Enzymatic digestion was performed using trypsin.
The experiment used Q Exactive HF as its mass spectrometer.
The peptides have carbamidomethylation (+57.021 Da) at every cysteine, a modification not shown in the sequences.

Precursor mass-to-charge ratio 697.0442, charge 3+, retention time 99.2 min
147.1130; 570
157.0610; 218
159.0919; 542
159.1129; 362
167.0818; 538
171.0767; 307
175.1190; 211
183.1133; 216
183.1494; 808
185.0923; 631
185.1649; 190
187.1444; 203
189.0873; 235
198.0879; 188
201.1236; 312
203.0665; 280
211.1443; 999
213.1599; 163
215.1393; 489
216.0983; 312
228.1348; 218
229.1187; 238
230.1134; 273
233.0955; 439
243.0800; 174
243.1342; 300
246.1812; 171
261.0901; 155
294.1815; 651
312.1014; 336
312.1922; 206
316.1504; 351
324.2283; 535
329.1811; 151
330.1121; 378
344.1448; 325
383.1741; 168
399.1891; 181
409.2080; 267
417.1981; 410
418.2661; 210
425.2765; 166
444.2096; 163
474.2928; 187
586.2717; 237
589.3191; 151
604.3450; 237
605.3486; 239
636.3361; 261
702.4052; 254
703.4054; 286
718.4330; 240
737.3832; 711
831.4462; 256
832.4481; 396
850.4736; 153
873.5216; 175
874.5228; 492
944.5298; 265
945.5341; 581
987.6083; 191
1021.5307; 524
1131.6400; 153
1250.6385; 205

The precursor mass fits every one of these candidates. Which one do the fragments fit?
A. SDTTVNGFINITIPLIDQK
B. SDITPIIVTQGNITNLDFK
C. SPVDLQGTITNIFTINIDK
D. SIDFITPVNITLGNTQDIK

The answer is B. Per candidate, the matched b and y ions number 2 for A, 11 for B, 5 for C and 3 for D.

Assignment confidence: 99%
Fragment assignments:
737.3832: y6
294.1815: y2
147.1130: y1
324.2283: internal PII
1021.5307: y9
417.1981: b4
316.1504: b3
203.0665: b2
409.2080: y3
636.3361: y5
312.1922: internal ITP
1250.6385: y11
399.1891: b4-H2O
425.2765: internal ITPI
444.2096: internal TNLD
850.4736: y7
329.1811: internal VTQ